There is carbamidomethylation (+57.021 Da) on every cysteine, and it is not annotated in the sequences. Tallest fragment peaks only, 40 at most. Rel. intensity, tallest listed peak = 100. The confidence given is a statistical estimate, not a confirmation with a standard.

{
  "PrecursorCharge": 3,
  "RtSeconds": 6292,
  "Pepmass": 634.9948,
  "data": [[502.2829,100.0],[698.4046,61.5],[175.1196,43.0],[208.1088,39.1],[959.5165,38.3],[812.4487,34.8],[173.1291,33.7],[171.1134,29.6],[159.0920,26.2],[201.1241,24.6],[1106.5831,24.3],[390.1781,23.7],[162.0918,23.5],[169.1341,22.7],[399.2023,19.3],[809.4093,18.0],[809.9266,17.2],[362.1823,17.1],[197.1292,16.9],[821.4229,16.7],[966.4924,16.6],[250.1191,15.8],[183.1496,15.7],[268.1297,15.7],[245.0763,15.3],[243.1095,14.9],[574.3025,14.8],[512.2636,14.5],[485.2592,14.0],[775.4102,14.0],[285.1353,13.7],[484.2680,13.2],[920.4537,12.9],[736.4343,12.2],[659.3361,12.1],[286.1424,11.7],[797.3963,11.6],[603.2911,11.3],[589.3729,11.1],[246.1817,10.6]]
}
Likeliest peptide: (ac)-DKFGGLHFFNPVPVMR (35%); something unlisted (65%)
Marked peaks: [(169.1341, "int. PV-CO"), (171.1134, "int. GL"), (175.1196, "y1"), (197.1292, "int. PV"), (268.1297, "b2-H2O"), (285.1353, "int. HF"), (286.1424, "b2"), (399.2023, "b7^2"), (484.2680, "y4-H2O"), (485.2592, "y4-NH3"), (502.2829, "y4"), (603.2911, "b10^2"), (698.4046, "y6"), (797.3963, "b7"), (812.4487, "y7"), (959.5165, "y8"), (1106.5831, "y9")]

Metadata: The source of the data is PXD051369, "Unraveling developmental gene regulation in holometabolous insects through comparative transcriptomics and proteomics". Origin (species): Bombyx mori. Sample details: material: whole animal; time: pupa, day 3 post-pupation; stage: pupa. Cleaved with trypsin. Acquisition details: instrument Orbitrap Exploris 480, fragmentation HCD.